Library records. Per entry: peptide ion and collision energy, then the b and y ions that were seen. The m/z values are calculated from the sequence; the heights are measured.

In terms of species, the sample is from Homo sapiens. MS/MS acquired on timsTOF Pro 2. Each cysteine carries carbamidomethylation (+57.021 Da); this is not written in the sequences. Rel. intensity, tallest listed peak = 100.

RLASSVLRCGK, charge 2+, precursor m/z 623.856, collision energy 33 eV
614.362 32 b6
727.446 68 b7
883.547 100 b8
906.483 71 y8
1090.604 42 y10

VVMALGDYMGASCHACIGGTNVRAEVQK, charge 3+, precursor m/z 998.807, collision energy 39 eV
275.171 98 y2
551.304 99 y10++
579.815 81 y11++
829.489 47 y7
849.417 89 b8
943.952 57 y17++
1073.501 74 y20++
1155.033 65 y21++
1212.546 85 y22++
1241.057 65 y23++
1297.599 100 y24++
1333.118 59 y25++

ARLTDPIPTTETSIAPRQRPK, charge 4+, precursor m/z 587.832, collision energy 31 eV
327.682 34 b6++
400.267 24 y3
426.762 25 y7++
442.277 12 b4
483.274 31 b9++
483.304 22 y8++
526.820 22 y9++
557.304 70 b5
577.344 17 y10++
641.865 26 y11++
654.357 53 b6
692.389 37 y12++
742.913 22 y13++
767.441 45 b7
791.439 100 y14++
1004.545 22 y18++

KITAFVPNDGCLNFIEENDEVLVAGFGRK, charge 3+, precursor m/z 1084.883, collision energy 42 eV
564.325 79 y5
635.362 61 y6
652.852 87 y12++
660.408 58 b6
757.461 64 b7
1089.512 16 b19++
1134.060 100 y20++
1154.034 56 b20++
1190.653 68 y11
1203.583 91 b11
1297.121 39 y23++
1304.696 23 y12
1562.774 81 y28++

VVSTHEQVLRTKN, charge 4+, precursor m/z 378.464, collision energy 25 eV
261.156 30 y2
497.272 66 b9++
518.305 28 y4
562.812 100 y9++
613.336 52 y10++
631.389 29 y5
656.852 51 y11++
730.457 59 y6
858.516 71 y7
987.558 55 y8
1124.617 28 y9

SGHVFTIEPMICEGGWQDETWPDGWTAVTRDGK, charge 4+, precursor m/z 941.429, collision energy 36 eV
528.257 14 b5
545.786 49 y10++
550.266 32 b10++
606.808 39 b11++
629.304 40 b6
651.826 100 y12++
675.378 26 y6
686.823 45 b12++
742.388 14 b7
751.344 34 b13++
779.855 46 b14++
847.463 26 y8
859.910 66 y15++
871.431 54 b8
901.405 29 b16++
917.424 57 y16++
965.435 53 b17++
968.484 20 b9
981.453 59 y17++
1074.493 29 y18++
1090.564 52 y10
1099.524 30 b10
1103.003 56 y19++
1131.514 43 y20++
1196.035 39 y21++
1212.608 25 b11
1276.051 68 y22++
1332.593 4 y23++
1446.639 26 y25++

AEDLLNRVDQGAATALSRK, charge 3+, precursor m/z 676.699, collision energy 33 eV
316.114 33 b3
373.730 60 y7++
390.246 35 y3
429.198 43 b4
501.788 6 y10++
503.330 38 y4
542.282 35 b5
559.302 52 y11++
574.367 38 y5
577.794 33 b10++
606.304 84 b11++
641.823 39 b12++
675.415 85 y6
677.341 46 b13++
686.886 41 y13++
727.865 66 b14++
743.908 45 y14++
746.452 48 y7
800.450 12 y15++
812.426 19 b7
817.489 30 y8
856.992 36 y16++
874.510 52 y9
911.495 16 b8
914.505 100 y17++
941.492 27 b18++
979.027 19 y18++
1002.569 27 y10
1026.521 19 b9
1117.596 11 y11
1154.580 45 b10
1216.664 27 y12

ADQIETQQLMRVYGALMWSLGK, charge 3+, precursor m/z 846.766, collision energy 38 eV
315.130 57 b3
404.250 42 y4
428.214 51 b4
557.257 40 b5
590.330 46 y5
657.827 58 b11++
658.304 11 b6
690.876 65 y12++
707.361 48 b12++
721.370 48 y6
756.397 52 y13++
786.363 19 b7
812.939 27 y14++
817.404 28 b14++
834.454 33 y7
852.922 75 b15++
876.968 57 y15++
905.491 24 y8
909.464 52 b16++
914.421 35 b8
940.997 56 y16++
962.513 38 y9
974.985 100 b17++
991.521 76 y17++
1027.505 39 b9
1056.042 96 y18++
1112.584 39 y19++
1125.576 23 y10
1158.546 42 b10
1168.082 43 b20++
1176.614 48 y20++
1224.645 41 y11
1380.746 10 y12
1413.715 22 b12

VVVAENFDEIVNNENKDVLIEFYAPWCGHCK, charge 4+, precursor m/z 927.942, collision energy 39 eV
369.250 39 b4
444.202 54 y3
472.697 100 y7++
589.747 73 y9++
612.335 46 b6
661.254 27 y5
847.334 52 y6
944.387 44 y7
965.463 52 b17++
1003.473 27 b9
1014.997 77 b18++
1015.424 32 y8
1116.557 44 b10
1128.081 88 b20++
1133.525 61 y18++
1178.487 45 y9
1192.603 56 b21++
1215.626 17 b11
1297.102 23 y21++
1353.644 55 y22++
1454.598 29 y11
1549.213 48 y25++

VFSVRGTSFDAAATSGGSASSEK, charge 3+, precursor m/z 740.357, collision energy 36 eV
295.176 56 b5++
363.187 67 y3
405.185 85 y9++
491.228 99 y11++
521.257 67 y5
548.775 94 b10++
562.265 84 y13++
584.293 73 b11++
589.346 48 b5
608.289 74 y6
619.812 77 b12++
646.367 42 b6
655.330 89 b13++
665.310 89 y7
722.332 96 y8
747.415 32 b7
806.392 49 b17++
809.364 75 y9
834.447 74 b8
910.411 75 y10
981.448 50 y11
986.964 100 y21++
1052.485 61 y12
1096.542 58 b10
1123.523 63 y13
1167.579 15 b11
1238.616 39 b12
1309.654 70 b13